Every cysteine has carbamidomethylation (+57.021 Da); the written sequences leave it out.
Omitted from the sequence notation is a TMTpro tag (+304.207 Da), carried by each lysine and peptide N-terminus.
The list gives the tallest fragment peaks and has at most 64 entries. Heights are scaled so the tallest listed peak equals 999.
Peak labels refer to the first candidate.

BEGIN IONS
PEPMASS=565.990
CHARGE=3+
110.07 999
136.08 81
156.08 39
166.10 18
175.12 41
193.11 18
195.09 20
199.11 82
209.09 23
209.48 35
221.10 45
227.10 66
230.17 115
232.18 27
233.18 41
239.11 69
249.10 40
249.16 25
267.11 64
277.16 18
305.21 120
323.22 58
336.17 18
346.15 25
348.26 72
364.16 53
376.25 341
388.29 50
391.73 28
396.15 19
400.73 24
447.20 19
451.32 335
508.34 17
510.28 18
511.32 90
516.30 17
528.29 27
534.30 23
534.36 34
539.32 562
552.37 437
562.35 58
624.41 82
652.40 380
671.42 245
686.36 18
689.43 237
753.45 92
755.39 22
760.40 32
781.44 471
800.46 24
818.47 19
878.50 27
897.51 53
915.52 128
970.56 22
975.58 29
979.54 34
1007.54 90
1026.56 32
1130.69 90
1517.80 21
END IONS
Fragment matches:
451.32,y1
552.37,y2
689.43,y3
818.47,y4
915.52,y5
376.25,b1
539.32,b2
652.40,b3
781.44,b4
878.50,b5
1007.54,b6
534.36,y2-H2O
671.42,y3-H2O
800.46,y4-H2O
400.73,y4-H2O^2
897.51,y5-H2O
1026.56,y6-H2O
348.26,a1
511.32,a2
624.41,a3
753.45,a4
979.54,a6
199.11,int EP-CO
209.09,int EP-H2O
221.10,int HT-H2O
227.10,int EP
239.11,int HT
249.10,int EH-H2O
249.16,int YL-CO
267.11,int EH
277.16,int YL
346.15,int PEH-H2O
364.16,int PEH
110.07,immonium H
136.08,immonium Y
305.21,whole tag
Sequences that fit:
  AYLEPEHTK 99%
Mods: only the fixed ones; Chemical formula: C65[13C]14H124N14[15N]4O22; Monoisotopic mass: 1694.9489 Da; Bonds covered: 8 of 8; Protein: MOB kinase activator 2 (MOB2, Q70IA6); Location: 24-32; Protein's organism: Homo sapiens; Measured neutral mass: 1694.948 Da

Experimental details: The sample originates from Homo sapiens. Cleaved with trypsin. The spectra were recorded on Q Exactive HF-X. These are deconvoluted peaks, so an ion of higher charge, the precursor included, can appear at its 1+ m/z.